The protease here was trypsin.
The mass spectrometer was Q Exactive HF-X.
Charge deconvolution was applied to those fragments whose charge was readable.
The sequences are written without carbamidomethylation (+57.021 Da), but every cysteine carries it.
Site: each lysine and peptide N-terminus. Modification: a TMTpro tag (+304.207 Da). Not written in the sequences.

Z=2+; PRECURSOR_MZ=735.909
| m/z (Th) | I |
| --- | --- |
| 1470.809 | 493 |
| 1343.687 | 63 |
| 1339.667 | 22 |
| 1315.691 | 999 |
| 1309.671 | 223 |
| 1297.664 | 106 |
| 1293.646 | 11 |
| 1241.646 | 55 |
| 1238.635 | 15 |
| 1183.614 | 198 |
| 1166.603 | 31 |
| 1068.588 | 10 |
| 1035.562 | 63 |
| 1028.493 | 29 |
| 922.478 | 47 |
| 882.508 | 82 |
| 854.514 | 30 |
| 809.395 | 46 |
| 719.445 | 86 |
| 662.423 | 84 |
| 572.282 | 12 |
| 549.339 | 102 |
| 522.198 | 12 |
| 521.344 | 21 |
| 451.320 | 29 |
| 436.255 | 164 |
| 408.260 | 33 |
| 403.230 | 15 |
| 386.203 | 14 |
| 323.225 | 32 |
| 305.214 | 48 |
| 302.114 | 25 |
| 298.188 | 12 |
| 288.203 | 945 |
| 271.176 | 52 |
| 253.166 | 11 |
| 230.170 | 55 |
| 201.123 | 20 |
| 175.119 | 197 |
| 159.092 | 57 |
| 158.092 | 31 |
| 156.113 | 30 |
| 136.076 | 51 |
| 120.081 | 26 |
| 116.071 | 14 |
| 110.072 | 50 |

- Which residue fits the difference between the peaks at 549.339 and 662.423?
  For a gap of 113.084, the match is leucine or isoleucine (L/I), with residue mass 113.084.

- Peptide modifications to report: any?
  No modifications to list.

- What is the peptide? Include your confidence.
  MILGYWDIR
P(correct): 99%
Also possible: none in contention

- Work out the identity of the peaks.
  175.119 y1; 288.203 y2; 403.230 y3; 809.395 y6; 922.478 y7; 1035.562 y8; 436.255 b1; 549.339 b2; 662.423 b3; 719.445 b4; 882.508 b5; 1068.588 b6; 1183.614 b7; 158.092 y1-NH3; 271.176 y2-NH3; 386.203 y3-NH3; 572.282 y4-NH3; 408.260 a1; 521.344 a2; 854.514 a5; 1470.809 parent; 302.114 internal-WD; 522.198 internal-GYWD; 136.076 imm Y; 159.092 imm W; 305.214 tag ion